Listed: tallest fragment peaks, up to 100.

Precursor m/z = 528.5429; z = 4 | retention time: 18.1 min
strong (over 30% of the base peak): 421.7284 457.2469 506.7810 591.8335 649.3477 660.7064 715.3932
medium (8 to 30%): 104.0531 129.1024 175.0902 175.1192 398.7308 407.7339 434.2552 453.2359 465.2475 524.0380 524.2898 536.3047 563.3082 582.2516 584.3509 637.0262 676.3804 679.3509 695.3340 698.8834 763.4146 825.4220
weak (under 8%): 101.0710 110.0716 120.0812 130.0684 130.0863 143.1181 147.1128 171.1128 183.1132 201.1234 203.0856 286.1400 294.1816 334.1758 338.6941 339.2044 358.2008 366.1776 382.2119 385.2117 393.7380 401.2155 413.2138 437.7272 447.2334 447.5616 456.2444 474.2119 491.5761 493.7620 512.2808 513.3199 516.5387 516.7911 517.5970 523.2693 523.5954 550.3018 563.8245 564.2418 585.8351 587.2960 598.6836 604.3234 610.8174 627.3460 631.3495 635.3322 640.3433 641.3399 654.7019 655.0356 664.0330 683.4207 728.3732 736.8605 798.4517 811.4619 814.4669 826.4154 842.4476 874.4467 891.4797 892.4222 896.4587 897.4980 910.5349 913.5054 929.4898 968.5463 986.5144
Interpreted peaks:
- y1, 175.12
- y3, 401.22
- y7, 842.45
- y7^2, 421.73
- y8^2, 457.25
- y9^2, 506.78
- y11^2, 591.83
- y12^2, 649.35
- y13^2, 698.88
- y16^3, 598.68
- y17^3, 637.03
- y18^3, 660.71
- b2, 203.09
- b4, 474.21
- b5, 587.30
- b6, 715.39
- b6^2, 358.20
- b7, 814.47
- b7^2, 407.73
- b8, 929.49
- b8^2, 465.25
- b9, 986.51
- b9^2, 493.76
- b10^2, 550.30
- y5-NH3, 641.34
- y6-NH3, 728.37
- y7-NH3, 825.42
- y7-NH3^2, 413.21
- y8-NH3, 896.46
- b7-H2O^2, 398.73
- b8-H2O^2, 456.24
- a2, 175.09
- precursor-H2O^4, 524.04
- precursor-NH3^4, 524.29
- int(GI-CO), 143.12
- int(GI), 171.11
- int(DGI), 286.14
- int(VDGI), 385.21
- Imm-M, 104.05
Possible identities:
1. MADRLKVDGIVAPSTRPER, 99%
Elemental formula: C89H155N29O28S
Error: +5.1 ppm
Explained intensity: 65%
Bond coverage: 14 of 18
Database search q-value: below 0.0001
Source protein: Orotidine 5'-phosphate decarboxylase (pyrF, Q6LZM2)
Residues whose order the peaks leave open: P13-R16, P17-E18
Probable second peptide in the scan: LDHSEIQSLEMRK, 3+, precursor 529.27. Ions: y1 147.11, b3 366.18, y3 434.26, b5 582.25, y5 676.38, b6 695.33, y6 763.41

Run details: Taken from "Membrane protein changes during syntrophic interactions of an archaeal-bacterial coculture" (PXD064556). Species in the dataset: Nitratidesulfovibrio vulgaris str. Hildenborough and Methanococcus maripaludis S2. Sample details: treatment: monoculture; material: whole cells; medium: CCMA medium, anaerobic, 37 °C; time: stationary phase. Digestion enzyme: trypsin. Setup: Orbitrap Exploris 480, HCD.